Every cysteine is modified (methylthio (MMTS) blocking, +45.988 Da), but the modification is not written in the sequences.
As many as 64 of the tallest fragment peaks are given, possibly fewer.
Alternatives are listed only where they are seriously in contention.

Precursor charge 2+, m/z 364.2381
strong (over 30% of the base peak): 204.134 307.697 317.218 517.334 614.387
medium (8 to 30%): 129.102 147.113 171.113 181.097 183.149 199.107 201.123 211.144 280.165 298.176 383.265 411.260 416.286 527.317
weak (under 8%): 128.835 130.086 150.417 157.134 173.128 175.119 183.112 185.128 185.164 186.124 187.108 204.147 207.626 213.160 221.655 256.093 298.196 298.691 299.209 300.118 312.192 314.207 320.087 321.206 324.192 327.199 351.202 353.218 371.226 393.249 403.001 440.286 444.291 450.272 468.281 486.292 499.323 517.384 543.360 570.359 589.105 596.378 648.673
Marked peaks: 147.113 [y1+] | 204.134 [y2+] | 317.218 [y3+] | 416.286 [y4+] | 517.334 [y5+] | 614.387 [y6+] | 307.697 [y6++] | 211.144 [b2+] | 312.192 [b3+] | 411.260 [b4+] | 129.102 [y1-H2O+] | 130.086 [y1-NH3+] | 186.124 [y2-H2O+] | 187.108 [y2-NH3+] | 299.209 [y3-H2O+] | 499.323 [y5-H2O+] | 596.378 [y6-H2O+] | 298.691 [y6-H2O++] | 393.249 [b4-H2O+] | 183.149 [a2+] | 383.265 [a4+] | 171.113 [internal-LG] | 173.128 [internal-TV-CO] | 181.097 [internal-PT-H2O] | 183.112 [internal-TV-H2O] | 185.164 [internal-VL-CO] | 199.107 [internal-PT] | 201.123 [internal-TV] | 213.160 [internal-VL] | 280.165 [internal-PTV-H2O] | 298.176 [internal-PTV] | 314.207 [internal-TVL] | 371.226 [internal-TVLG] | 468.281 [internal-PTVLG]
Best candidate: LPTVLGK
Posterior probability: 99%
Modifications: none | Formula: C34H62N8O9 | Theoretical neutral mass: 726.4640 Da | Mass error: -3.2 ppm | Share of listed intensity explained: 90% | Cleavages seen: 6 of 6 | Protein's organism: Marchantia polymorpha

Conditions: The analysed material came from Marchantia polymorpha. enzyme=trypsin. The peptide ions were fragmented by HCD; the mass spectrometer was Orbitrap Exploris 480.